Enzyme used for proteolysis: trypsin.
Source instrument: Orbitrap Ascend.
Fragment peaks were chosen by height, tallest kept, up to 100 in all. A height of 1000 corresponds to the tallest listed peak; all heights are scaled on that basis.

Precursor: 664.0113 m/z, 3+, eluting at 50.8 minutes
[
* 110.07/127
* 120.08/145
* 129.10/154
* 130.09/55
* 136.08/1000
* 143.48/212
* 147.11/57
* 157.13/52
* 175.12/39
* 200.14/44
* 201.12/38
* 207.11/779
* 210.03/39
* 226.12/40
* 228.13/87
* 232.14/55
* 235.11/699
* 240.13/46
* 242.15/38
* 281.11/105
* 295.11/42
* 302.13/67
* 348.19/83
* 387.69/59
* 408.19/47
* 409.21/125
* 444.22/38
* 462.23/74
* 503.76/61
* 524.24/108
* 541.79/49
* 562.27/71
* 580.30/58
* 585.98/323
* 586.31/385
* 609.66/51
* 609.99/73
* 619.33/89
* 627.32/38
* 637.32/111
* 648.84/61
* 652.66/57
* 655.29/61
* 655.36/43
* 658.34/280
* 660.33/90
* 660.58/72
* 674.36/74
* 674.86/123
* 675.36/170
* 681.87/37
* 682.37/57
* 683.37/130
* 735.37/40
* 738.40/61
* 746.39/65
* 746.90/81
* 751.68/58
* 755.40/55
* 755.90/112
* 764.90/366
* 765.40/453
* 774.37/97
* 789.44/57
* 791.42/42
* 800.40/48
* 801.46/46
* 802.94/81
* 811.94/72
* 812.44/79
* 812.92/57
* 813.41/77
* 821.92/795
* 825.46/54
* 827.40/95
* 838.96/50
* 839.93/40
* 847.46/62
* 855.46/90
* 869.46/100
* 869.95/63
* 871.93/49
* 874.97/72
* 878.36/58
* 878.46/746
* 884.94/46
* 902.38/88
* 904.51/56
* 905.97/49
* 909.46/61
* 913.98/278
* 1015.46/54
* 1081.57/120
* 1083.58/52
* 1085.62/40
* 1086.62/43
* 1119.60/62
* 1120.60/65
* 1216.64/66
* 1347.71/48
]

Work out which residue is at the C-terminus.
D, aspartate.

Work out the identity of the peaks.
281.11 (y2 +FD), 409.21 (y3 +K), 524.24 (y4 +D), 637.32 (y5 +I), 774.37 (y6 +H), 387.69 (y6++), 1081.57 (y9 +PPL), 619.33 (y10++ +R), 683.37 (y11++ +Q), 764.90 (y12++ +Y), 821.92 (y13++ +N), 878.46 (y14++ +L), 585.98 (y14+++), 913.98 (y15++ +A), 609.66 (y15+++), 235.11 (b2 +YA), 348.19 (b3 +L), 462.23 (b4 +N), 909.46 (b7 +YQR), 503.76 (b8++ +P), 1216.64 (b10 +PL), 791.42 (b13++ +HID), 855.46 (b14++ +K), 1347.71 (y11-H2O), 674.36 (y11-H2O++), 674.86 (y11-NH3++), 755.90 (y12-H2O++), 812.92 (y13-H2O++), 813.41 (y13-NH3++), 869.95 (y14-NH3++), 207.11 (a2), 658.34 (prec-NH3+++), 200.14 (int LN-CO), 228.13 (int LN), 562.27 (int NYQR), 110.07 (Imm-H), 120.08 (Imm-F), 136.08 (Imm-Y), 586.31 (y14+++ isotope), 609.99 (y15+++ isotope), 675.36 (y11-NH3++ isotope), 765.40 (y12++ isotope)

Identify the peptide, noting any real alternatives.
YALNYQRPPLHIDKFD
ID confidence: very high, 99%